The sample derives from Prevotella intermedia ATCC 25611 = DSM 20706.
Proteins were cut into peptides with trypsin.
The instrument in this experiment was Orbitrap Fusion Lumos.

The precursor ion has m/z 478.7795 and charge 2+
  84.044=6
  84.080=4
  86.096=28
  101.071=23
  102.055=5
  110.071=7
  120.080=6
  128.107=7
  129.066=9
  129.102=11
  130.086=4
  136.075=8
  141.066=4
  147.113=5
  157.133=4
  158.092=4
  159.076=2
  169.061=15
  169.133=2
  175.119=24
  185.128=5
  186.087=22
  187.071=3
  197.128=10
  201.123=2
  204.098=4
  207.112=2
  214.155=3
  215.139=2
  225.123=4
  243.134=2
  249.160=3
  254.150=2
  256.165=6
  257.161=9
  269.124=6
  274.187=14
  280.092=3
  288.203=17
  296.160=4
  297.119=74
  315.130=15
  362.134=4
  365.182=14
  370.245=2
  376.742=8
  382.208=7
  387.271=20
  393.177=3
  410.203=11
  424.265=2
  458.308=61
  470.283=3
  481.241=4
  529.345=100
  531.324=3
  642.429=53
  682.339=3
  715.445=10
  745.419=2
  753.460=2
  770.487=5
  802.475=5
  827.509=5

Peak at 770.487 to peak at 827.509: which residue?
Observed difference: 57.022. Matching residue: glycine (G). Residue mass: 57.021.

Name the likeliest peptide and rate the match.
EGQLAAIVR
Confidence in the match: confident, 99%
Lower-ranked matches: -

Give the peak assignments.
84.044 (imm E-H2O), 86.096 (imm L/I), 101.071 (imm Q), 102.055 (a1), 157.133 (int LA-CO), 158.092 (y1-NH3), 159.076 (a2), 169.061 (b2-H2O), 175.119 (y1), 185.128 (int LA), 186.087 (int GQ), 187.071 (b2), 256.165 (int LAA), 257.161 (y2-NH3), 274.187 (y2), 297.119 (b3-H2O), 315.130 (b3), 370.245 (y3-NH3), 387.271 (y3), 410.203 (b4-H2O), 458.308 (y4), 481.241 (b5-H2O), 529.345 (y5), 642.429 (y6), 753.460 (y7-NH3), 770.487 (y7), 827.509 (y8)

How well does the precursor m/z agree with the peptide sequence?
From the calculated m/z, 478.7798, an error of -0.7 ppm follows.

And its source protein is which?
Peptidase M6 (CUB97_03000, A0A2M8M7Z6), residues 402 to 410 (not unique: other genes encoding it, 13).

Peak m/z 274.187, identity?
At m/z 274.187 the ion is y2, which denotes the last 2 residues (VR), charge 1+.